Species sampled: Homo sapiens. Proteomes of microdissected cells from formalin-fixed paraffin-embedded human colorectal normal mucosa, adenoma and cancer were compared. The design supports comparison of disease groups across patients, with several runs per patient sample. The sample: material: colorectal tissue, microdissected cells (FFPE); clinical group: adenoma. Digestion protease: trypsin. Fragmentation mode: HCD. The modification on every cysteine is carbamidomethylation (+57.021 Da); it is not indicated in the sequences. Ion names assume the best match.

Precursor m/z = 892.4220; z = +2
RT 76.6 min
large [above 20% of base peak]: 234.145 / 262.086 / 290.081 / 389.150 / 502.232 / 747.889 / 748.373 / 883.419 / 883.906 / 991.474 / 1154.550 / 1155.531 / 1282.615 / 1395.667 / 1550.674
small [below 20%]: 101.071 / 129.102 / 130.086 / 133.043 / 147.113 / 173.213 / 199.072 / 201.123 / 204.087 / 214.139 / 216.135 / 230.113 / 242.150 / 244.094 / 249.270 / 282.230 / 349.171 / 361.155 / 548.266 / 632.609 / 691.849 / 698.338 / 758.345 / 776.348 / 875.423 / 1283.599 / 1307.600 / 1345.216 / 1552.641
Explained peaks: 147.113 is y1 +K | 234.145 is y2 +S | 349.171 is y3 +D | 548.266 is y5 +AQ | 991.474 is y9 | 1154.550 is y10 +Y | 1282.615 is y11 +Q | 1395.667 is y12 +L | 698.338 is y12++ | 747.889 is y13++ +V | 290.081 is b2 +CE | 389.150 is b3 +V | 502.232 is b4 +L | 1307.600 is b11 | 1550.674 is b13 +QD | 129.102 is y1-H2O | 130.086 is y1-NH3 | 216.135 is y2-H2O | 133.043 is a1 | 262.086 is a2 | 361.155 is a3 | 883.419 is p-H2O++ | 883.906 is p-NH3++ | 242.150 is internal LQ | 244.094 is internal QD | 101.071 is Q immonium
Best candidate: CEVLQYSAREAQDSK
Match probability: 99%
Lower-ranked matches: none
Modifications: only the fixed ones; Chemical formula: C73H118N22O28S; Calculated monoisotopic mass: 1782.8207 Da; Precursor mass error: +4.9 ppm; From protein: NADH dehydrogenase [ubiquinone] 1 alpha subcomplex subunit 10, mitochondrial (NDUFA10, O95299); Protein positions: 253-267; Taxon: Homo sapiens; Residues the ladder does not order: C1-E2, S7-E10